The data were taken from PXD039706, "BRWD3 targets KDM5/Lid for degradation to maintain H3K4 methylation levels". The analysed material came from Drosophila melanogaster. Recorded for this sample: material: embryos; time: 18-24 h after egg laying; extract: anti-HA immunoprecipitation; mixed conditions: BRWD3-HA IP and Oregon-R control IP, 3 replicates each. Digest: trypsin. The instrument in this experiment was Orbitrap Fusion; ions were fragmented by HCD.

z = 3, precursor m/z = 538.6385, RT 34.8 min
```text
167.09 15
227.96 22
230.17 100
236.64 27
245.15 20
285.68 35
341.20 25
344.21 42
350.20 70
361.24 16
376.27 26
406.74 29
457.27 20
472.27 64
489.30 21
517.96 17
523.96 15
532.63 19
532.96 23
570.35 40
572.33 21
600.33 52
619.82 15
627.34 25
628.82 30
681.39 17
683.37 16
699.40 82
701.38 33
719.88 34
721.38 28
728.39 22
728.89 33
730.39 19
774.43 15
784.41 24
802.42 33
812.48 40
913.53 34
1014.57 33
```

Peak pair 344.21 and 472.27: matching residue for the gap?
Delta = 128.06; match: glutamine (Q) (residue mass 128.06).

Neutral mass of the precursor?
Evaluating 3 × (m/z − 1.00728) gives 1612.894 Da.

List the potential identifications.
(tmt)-NQQTTIEH(cam)K(tmt) - fairly confident, 90%

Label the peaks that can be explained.
- cleaved tag, 230.17
- y2++, 285.68
- y3-H2O++, 341.20
- b1+, 344.21
- y3++, 350.20
- y1+, 376.27
- y4++, 406.74
- y5++, 457.27
- b2+, 472.27
- p-H2O+++, 532.63
- p-NH3+++, 532.96
- y2+, 570.35
- a3+, 572.33
- b3+, 600.33
- b8++, 619.82
- y8-NH3++, 627.34
- y3-H2O+, 681.39
- b4-H2O+, 683.37
- y3+, 699.40
- b4+, 701.38
- a5+, 774.43
- b5-H2O+, 784.41
- b5+, 802.42
- y4+, 812.48
- y5+, 913.53
- y6+, 1014.57

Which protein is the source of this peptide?
Small ribosomal subunit protein eS7 (RpS7, Q9VA91), residues 159 to 167 (shared; other genes: 1).